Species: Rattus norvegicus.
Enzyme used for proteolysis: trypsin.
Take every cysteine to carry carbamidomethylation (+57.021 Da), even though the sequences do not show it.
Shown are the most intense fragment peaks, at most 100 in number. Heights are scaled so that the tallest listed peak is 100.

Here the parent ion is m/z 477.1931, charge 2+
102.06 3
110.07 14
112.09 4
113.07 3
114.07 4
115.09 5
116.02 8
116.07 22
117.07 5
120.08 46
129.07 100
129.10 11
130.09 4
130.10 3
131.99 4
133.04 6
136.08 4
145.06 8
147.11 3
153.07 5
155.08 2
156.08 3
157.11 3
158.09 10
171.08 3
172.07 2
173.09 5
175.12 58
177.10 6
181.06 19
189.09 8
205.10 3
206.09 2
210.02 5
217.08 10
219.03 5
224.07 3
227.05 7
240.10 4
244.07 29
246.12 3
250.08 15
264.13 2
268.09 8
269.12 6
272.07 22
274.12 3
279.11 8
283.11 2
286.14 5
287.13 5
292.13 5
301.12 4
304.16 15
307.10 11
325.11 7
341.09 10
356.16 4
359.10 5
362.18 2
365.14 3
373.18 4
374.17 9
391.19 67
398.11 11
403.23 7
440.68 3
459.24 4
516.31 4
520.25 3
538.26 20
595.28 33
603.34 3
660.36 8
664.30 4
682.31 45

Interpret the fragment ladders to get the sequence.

The precursor sits at m/z 477.1931 with charge 2+, so the neutral mass is 952.372 Da.

Take water plus a proton (19.018) as the start and read the y series from the C-terminus:
y1 175.12: +156.10 = R
y2 304.16: +129.04 = E
y3 391.19: +87.03 = S
y4 538.26: +147.07 = F
y5 595.28: +57.02 = G
y6 682.31: +87.03 = S
Subtract the last y ion from the whole peptide (MH+): 271.07 = an unassigned stretch

Reading the b ions from the N-terminus, with a proton (1.007) as the start:
b(n) 272.07: +271.06 = an unassigned stretch
b(n) 359.10: +87.03 = S

From these steps alone: (271.06 Da)SGFSER.

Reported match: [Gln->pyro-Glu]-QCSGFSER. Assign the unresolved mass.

271.06: [Gln->pyro-Glu]-QC[Carbamidomethyl], 271.063 by calculation
Whole peptide: calculated 952.371 Da, measured 952.372.

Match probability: 99%
Labelled peaks: 102.06 (Imm-E) | 112.09 (Imm-R-NH3) | 117.07 (int(SG-CO)) | 120.08 (Imm-F) | 133.04 (Imm-C(cam)) | 145.06 (int(SG)) | 157.11 (y1-H2O) | 158.09 (y1-NH3) | 175.12 (y1) | 177.10 (int(GF-CO)) | 189.09 (int(SE-CO)) | 205.10 (int(GF)) | 217.08 (int(SE)) | 244.07 (a2) | 272.07 (b2) | 274.12 (int(SGF-H2O)) | 287.13 (y2-NH3) | 292.13 (int(SGF)) | 304.16 (y2) | 341.09 (b3-H2O) | 359.10 (b3) | 373.18 (y3-H2O) | 374.17 (y3-NH3) | 391.19 (y3) | 398.11 (b4-H2O) | 520.25 (y4-H2O) | 538.26 (y4) | 595.28 (y5) | 664.30 (y6-H2O) | 682.31 (y6)